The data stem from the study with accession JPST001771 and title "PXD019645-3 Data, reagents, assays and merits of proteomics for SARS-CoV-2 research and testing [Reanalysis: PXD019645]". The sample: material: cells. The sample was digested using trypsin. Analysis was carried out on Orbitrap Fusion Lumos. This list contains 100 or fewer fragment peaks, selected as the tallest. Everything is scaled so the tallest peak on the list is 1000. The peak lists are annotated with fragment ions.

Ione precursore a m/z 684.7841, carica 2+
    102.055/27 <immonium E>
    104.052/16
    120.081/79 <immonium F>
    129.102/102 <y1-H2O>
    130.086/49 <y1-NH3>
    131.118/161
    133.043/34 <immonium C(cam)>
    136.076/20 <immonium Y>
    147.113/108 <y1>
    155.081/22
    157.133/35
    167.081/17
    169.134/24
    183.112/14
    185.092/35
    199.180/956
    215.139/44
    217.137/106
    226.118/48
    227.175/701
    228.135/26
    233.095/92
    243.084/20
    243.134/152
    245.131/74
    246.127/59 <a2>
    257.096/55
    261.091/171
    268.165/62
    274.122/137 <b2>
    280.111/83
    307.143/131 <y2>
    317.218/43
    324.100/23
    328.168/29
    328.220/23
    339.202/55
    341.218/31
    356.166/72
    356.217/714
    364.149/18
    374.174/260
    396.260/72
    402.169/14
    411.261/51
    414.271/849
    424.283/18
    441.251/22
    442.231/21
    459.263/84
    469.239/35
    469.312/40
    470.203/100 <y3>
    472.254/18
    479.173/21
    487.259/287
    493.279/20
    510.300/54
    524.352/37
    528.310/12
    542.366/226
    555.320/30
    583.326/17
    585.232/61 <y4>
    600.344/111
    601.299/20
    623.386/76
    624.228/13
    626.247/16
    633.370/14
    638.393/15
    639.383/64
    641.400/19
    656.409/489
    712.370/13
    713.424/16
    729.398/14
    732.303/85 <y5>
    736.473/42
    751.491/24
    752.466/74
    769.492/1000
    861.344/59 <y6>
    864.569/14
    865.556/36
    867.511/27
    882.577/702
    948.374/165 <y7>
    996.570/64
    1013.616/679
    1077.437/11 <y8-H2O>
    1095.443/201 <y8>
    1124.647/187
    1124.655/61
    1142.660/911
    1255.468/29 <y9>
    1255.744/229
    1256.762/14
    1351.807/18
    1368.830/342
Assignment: LC[Carbamidomethyl]FSEFDYC[Carbamidomethyl]K
Assignment confidence: probable
Not ruled out: -
Modifications: carbamidomethylation on C2 and carbamidomethylation on C9
Calculated mass: 1367.5526 Da
Explained intensity: 11%
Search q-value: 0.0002
Residues the ladder does not order: none